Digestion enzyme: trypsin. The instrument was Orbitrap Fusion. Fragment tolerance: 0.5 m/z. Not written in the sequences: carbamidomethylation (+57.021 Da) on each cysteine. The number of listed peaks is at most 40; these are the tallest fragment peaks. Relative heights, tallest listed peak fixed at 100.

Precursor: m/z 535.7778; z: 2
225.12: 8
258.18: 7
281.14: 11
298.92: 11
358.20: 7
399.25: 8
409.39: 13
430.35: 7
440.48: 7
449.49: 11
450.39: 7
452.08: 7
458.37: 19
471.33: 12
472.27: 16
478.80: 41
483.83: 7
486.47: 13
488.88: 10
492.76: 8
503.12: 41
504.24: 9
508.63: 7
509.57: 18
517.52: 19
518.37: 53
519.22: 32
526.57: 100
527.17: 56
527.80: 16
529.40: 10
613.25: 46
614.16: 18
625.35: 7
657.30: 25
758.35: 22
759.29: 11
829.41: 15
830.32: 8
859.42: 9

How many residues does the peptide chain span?
Number of residues: 11.

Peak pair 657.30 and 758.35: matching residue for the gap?
The spacing of 101.05 matches threonine (T), whose residue mass is 101.05.

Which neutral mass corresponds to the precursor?
1069.541 Da, the result of (m/z minus 1.00728) times 2.

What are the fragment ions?
358.20: y(4), 657.30: y(7) +GEI, 758.35: y(8) +T, 859.42: y(9) +T, 430.35: y(9)(2+), 478.80: y(10)(2+) +P, 471.33: y(5) or b(5), 526.57: precursor-H2O(2+), 759.29: y(8) isotope

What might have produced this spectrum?
NPTTGEIGGPK
Chance of being right: 99%

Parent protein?
Succinate dehydrogenase assembly factor 4, mitochondrial (KP509_25G075800, A0A8T2RRS0), residues 84 to 94.

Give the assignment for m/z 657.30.
m/z 657.30 is identified as y(7), representing the last 7 residues (GEIGGPK), charge 1+.

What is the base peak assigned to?
The ion precursor-H2O(2+) accounts for m/z 526.57: the whole peptide after loss of water.

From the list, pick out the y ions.
y4, y7, y8, y9 and y10.